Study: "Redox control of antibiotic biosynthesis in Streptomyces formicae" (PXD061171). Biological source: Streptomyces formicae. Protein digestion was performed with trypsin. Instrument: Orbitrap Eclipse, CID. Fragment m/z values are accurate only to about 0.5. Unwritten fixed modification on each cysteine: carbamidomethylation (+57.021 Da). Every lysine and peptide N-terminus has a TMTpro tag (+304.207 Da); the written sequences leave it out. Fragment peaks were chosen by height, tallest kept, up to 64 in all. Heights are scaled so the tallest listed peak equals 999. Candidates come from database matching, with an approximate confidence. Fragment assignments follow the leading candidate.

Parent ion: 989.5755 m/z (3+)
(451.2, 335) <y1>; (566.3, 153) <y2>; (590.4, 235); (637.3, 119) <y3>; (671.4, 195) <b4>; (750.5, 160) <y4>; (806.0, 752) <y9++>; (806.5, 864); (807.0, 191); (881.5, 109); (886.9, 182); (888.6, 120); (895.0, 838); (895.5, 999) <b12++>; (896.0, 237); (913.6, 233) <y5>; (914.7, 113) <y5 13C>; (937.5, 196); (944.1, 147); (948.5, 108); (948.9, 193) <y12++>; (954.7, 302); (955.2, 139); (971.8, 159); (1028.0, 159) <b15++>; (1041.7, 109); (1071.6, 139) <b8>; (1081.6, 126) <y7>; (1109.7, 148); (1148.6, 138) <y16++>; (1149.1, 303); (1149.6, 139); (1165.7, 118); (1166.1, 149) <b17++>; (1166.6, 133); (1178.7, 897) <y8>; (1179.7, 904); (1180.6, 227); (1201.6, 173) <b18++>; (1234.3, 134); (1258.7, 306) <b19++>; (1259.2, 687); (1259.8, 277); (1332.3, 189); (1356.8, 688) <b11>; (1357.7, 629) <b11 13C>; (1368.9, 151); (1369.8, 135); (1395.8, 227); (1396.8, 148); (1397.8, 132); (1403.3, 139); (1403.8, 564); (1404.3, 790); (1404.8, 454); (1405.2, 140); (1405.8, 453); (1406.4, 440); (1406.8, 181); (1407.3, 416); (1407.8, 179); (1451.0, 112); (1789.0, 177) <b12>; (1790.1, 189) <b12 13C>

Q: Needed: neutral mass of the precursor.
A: Result 2965.705 Da; calc: (m/z − 1.00728) × 3.

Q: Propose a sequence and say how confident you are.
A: PVGITNGQGLDKPPAYLADK
Estimated probability: 99%

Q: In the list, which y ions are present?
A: y1, y2, y3, y4, y5, y7, y8, y9, y12 and y16.

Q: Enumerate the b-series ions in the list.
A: b4, b8, b11, b12, b15, b17, b18 and b19.